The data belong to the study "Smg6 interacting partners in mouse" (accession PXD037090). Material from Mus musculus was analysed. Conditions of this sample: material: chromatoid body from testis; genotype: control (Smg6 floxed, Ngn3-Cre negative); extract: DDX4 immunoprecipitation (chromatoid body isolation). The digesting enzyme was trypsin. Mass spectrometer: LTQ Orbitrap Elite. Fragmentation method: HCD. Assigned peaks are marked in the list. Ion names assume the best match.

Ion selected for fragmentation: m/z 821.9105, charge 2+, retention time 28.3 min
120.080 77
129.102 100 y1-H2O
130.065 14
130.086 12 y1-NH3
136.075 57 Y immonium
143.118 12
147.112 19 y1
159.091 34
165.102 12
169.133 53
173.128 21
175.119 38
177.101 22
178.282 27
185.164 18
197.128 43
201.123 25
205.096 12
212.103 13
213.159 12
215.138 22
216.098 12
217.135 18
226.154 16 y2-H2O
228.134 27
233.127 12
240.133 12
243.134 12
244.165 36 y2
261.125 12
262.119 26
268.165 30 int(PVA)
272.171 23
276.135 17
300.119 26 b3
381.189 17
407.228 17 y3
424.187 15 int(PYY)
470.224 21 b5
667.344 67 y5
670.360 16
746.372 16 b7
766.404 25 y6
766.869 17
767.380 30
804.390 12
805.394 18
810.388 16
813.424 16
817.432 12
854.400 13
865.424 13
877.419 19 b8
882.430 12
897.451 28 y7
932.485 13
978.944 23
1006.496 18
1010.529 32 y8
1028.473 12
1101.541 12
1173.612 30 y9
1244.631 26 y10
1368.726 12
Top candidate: SDPVAYLMVPYYPK [99%]
Calculated mass: 1641.8113 Da | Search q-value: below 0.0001 | Protein match: Serine/threonine-protein kinase 31 (Stk31, Q99MW1) | Location: 802-815 | Protein's organism: Mus musculus | Order not shown by the fragments: S1-P3, P10-Y11